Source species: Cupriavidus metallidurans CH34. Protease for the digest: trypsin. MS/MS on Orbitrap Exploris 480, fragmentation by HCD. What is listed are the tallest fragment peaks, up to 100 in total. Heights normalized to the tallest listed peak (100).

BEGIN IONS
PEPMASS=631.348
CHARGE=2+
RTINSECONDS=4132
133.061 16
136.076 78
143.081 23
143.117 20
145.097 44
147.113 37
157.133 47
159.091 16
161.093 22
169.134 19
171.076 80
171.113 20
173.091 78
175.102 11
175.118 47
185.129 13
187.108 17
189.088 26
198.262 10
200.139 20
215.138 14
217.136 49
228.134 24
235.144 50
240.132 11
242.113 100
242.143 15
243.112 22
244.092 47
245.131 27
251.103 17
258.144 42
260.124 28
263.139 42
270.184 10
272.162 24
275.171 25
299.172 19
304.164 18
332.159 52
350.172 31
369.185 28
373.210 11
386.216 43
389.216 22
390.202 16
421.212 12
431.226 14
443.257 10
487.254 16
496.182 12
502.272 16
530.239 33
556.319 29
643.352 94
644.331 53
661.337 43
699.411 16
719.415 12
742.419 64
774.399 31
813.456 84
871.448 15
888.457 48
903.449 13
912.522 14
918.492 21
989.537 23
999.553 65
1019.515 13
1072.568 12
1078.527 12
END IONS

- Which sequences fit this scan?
  VYSVAVSGLPGGR (prob. 99%)

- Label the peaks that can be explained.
  136.076: imm(Y), 175.118: y1, 235.144: a2, 240.132: SVA-H2O internal, 245.131: b2-H2O, 258.144: SVA internal, 263.139: b2, 332.159: b3-H2O, 350.172: b3, 369.185: y4-NH3, 386.216: y4, 431.226: b4-H2O, 502.272: b5-H2O, 556.319: y6, 643.352: y7, 742.419: y8, 813.456: y9, 912.522: y10, 999.553: y11

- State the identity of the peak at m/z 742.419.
  Peak m/z 742.419 -> y8: the last 8 residues (VSGLPGGR), charge 1+.

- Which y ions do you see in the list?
  y1, y4, y6, y7, y8, y9, y10 and y11.